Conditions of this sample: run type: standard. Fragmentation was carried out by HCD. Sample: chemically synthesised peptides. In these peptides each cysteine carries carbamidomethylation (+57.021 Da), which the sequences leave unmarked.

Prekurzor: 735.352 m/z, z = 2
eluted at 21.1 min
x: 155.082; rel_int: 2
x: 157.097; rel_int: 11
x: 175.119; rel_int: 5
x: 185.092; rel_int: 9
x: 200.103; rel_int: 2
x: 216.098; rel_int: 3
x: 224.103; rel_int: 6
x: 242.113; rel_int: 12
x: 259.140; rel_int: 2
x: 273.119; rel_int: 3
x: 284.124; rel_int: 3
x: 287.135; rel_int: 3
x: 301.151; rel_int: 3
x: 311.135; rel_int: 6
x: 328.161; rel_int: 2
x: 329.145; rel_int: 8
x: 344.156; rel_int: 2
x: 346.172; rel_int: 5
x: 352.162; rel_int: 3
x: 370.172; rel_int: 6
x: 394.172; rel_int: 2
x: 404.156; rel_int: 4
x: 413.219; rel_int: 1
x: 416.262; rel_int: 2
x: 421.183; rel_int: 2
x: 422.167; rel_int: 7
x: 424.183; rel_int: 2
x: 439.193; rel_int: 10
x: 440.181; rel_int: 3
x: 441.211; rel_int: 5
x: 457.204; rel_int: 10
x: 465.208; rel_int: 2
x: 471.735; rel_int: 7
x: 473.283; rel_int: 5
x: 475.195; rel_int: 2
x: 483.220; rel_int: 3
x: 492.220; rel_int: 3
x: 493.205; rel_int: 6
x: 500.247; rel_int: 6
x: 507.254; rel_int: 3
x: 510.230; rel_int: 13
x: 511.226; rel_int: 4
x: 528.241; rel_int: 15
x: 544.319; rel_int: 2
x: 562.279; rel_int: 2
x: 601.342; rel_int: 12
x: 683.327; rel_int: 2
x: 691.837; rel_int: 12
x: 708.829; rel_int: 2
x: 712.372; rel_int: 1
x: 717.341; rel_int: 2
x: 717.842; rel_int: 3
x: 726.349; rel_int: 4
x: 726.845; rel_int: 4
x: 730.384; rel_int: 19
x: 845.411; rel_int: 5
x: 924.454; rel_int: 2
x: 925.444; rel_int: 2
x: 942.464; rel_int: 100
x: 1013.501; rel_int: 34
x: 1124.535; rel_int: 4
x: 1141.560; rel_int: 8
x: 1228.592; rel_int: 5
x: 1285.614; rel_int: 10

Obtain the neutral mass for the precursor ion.
Result 1468.689 Da; calc: (m/z − 1.00728) × 2.

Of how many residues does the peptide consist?
It has 16 residues.

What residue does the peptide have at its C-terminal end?
Arginine, symbol R.

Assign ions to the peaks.
175.119	y1 +R
416.262	y4 +GAL
473.283	y5 +G
544.319	y6 +A
601.342	y7 +G
730.384	y8 +E
845.411	y9 +D
942.464	y10 +P
471.735	y10++
1013.501	y11 +A
507.254	y11++
1141.560	y12 +Q
1228.592	y13 +S
1285.614	y14 +G
691.837	y15++ +P
185.092	b2 +SP
242.113	b3 +G
329.145	b4 +S
457.204	b5 +Q
528.241	b6 +A
712.372	y8-H2O
924.454	y10-H2O
925.444	y10-NH3
1124.535	y12-NH3
562.279	y12-H2O++
683.327	y15-NH3++
224.103	b3-H2O
311.135	b4-H2O
439.193	b5-H2O
440.181	b5-NH3
510.230	b6-H2O
157.097	a2
301.151	a4
500.247	a6
726.349	p-H2O++
726.845	p-NH3++
155.082	internal-PG
200.103	internal-QA
216.098	internal-SQ
273.119	internal-GSQ
284.124	internal-APD
287.135	internal-SQA
344.156	internal-GSQA
370.172	internal-PGSQ
441.211	internal-PGSQA

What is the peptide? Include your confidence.
SPGSQAPDEGAGGALR, probability 99%

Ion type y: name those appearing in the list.
y1, y4, y5, y6, y7, y8, y9, y10, y11, y12, y13, y14 and y15.

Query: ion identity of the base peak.
Peak at m/z 942.464, assigned y10: the last 10 residues (PDEGAGGALR), charge 1+.

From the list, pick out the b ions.
b2, b3, b4, b5 and b6.